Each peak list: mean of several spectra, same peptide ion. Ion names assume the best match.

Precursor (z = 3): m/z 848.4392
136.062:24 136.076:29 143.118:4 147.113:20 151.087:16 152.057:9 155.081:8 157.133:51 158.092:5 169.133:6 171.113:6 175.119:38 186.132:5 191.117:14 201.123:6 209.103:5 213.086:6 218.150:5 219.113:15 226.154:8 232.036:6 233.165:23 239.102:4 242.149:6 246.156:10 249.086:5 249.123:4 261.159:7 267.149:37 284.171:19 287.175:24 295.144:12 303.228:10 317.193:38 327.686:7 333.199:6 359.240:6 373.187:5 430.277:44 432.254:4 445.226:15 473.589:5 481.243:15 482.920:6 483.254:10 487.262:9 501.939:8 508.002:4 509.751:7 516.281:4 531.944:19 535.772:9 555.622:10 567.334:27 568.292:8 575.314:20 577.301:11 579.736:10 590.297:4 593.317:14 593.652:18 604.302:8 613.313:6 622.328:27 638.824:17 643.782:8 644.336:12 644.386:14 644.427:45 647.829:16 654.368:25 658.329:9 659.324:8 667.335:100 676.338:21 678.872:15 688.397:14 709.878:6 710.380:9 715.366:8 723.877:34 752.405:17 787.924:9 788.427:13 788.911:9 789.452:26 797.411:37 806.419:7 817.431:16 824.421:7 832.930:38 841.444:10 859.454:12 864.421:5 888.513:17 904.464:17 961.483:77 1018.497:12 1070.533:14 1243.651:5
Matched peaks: 175.119 (y1 +R), 246.156 (y2 +A), 317.193 (y3 +A), 430.277 (y4 +L), 567.334 (y5 +H), 284.171 (y5^2), 654.368 (y6 +S), 327.686 (y6^2), 817.431 (y7 +Y), 904.464 (y8 +S), 961.483 (y9 +G), 481.243 (y9^2), 1243.651 (y12 +GPK), 622.328 (y12^2), 678.872 (y13^2 +L), 752.405 (y14^2 +F), 787.924 (y15^2 +A), 158.092 (y1-17), 136.076 (imm Y), 788.427 (y15^2 13C)
Call: INPHS[Phospho]ARIAFLGPKGSYSHLAAR (high, 99%)
Modified residues: phosphorylation on S5 | Formula: C111H176N35O32P | Theoretical neutral mass: 2542.2958 Da | Bond coverage: 13 of 22 | Source protein: Bifunctional chorismate mutase/prephenate dehydratase (pheA, P0A9J8) | Position in protein: 99-121 | Residues the ladder does not order: I1-I8, G12-K14

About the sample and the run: Sample from Escherichia coli. Note that fragmentation was by HCD.